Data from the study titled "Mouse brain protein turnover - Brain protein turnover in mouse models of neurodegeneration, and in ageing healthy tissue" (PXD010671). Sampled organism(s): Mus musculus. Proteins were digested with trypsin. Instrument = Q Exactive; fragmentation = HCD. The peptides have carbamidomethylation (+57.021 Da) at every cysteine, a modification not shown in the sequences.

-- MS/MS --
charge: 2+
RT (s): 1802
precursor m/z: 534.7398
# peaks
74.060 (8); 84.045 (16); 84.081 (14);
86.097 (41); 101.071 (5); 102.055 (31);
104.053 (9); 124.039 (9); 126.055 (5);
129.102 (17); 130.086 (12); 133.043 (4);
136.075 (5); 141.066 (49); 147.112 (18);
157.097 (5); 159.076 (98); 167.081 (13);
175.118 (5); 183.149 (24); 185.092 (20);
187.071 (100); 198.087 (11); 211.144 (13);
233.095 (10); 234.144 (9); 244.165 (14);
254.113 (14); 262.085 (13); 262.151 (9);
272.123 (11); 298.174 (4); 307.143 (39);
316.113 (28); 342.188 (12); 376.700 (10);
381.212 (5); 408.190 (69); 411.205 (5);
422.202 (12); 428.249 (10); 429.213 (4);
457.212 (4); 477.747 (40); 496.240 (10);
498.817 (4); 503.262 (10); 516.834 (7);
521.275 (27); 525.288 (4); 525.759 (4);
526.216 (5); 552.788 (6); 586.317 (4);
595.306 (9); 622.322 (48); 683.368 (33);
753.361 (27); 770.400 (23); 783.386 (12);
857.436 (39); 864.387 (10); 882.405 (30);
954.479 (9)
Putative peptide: GEEMTLTCK (prob. 99%)
Modified residues: only the fixed ones
Formula: C42H73N11O17S2
Calculated mass: 1067.4627 Da
Precursor mass error: +2.2 ppm
Backbone bonds with an ion: 7 of 8
Source protein: Neural cell adhesion molecule 2 (Ncam2, O35136)
Location: 225-233
Protein's organism: Mus musculus
Precursor neutral mass: 1067.465 Da
Peak assignments: 74.06 immonium T, 84.05 immonium E-H2O, 84.08 immonium K-NH3, 86.10 immonium L/I, 102.06 immonium E, 104.05 immonium M, 129.10 y1-H2O, 130.09 y1-NH3, 133.04 immonium C(cam), 147.11 y1, 159.08 a2, 187.07 b2, 233.10 int MT, 262.09 int TC, 307.14 y2, 316.11 b3, 408.19 y3, 503.26 y4-H2O, 521.28 y4, 622.32 y5, 753.36 y6, 864.39 y7-H2O, 882.41 y7